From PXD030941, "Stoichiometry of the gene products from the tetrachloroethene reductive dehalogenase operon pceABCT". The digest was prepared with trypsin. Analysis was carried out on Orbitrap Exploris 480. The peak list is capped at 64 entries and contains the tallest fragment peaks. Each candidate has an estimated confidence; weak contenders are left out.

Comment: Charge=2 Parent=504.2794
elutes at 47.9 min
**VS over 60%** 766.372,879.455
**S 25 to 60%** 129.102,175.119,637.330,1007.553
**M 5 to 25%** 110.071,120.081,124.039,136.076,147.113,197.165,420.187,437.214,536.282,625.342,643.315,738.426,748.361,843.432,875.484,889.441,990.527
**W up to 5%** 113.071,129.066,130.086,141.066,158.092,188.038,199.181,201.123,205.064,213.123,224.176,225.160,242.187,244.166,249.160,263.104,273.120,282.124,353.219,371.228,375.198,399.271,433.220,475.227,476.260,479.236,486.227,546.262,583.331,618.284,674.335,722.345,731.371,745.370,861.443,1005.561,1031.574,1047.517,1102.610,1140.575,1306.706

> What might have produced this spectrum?
KLETVFDR
Conf.: firm, 99%
Alternative assignments: none in contention

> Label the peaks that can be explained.
120.081  immonium F
158.092  y1-17
175.119  y1
201.123  int. TV
224.176  b2-18
225.160  b2-17
242.187  b2
263.104  int. FD
273.120  y2-17
353.219  b3-18
371.228  b3
420.187  y3-17
437.214  y3
536.282  y4
637.330  y5
748.361  y6-18
766.372  y6
861.443  y7-18
879.455  y7
1007.553  prec